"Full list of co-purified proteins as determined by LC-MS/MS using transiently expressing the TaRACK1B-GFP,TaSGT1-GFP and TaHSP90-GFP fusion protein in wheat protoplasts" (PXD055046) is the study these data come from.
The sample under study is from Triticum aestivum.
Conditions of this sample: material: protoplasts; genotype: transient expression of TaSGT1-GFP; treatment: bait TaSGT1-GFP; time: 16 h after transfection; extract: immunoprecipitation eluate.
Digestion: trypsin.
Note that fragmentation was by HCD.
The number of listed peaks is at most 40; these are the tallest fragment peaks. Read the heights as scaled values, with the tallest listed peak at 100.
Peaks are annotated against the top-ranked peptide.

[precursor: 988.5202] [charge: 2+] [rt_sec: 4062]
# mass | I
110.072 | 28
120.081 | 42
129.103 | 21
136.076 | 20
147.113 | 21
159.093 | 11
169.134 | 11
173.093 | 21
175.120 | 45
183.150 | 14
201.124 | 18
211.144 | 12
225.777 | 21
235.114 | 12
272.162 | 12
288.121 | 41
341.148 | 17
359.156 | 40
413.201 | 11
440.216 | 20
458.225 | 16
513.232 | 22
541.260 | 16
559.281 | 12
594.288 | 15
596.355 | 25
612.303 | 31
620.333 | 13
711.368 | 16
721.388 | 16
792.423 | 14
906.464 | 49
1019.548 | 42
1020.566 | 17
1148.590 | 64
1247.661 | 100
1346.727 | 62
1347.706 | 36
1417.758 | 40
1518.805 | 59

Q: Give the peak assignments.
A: b2 at 173.093, y1 at 175.120, internal VT at 201.124, internal AVT at 272.162, b3 at 288.121, b4-18 at 341.148, b4 at 359.156, b5-18 at 440.216, b5 at 458.225, b6-18 at 541.260, b6 at 559.281, b7-18 at 612.303, y6 at 620.333, b8-18 at 711.368, y7 at 721.388, y8 at 792.423, y9 at 906.464, y10 at 1019.548, y11 at 1148.590, y12 at 1247.661, y13 at 1346.727, y14 at 1417.758, y15 at 1518.805

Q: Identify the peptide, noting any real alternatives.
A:
  TADAVTAVVELNATSSTAVR, 99%

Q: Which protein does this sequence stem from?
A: VWFA domain-containing protein (CFC21_095037, A0A9R1LPB3), residues 36 to 55.

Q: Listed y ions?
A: y1, y6, y7, y8, y9, y10, y11, y12, y13, y14 and y15.

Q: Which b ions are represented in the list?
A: b2, b3, b4, b5 and b6.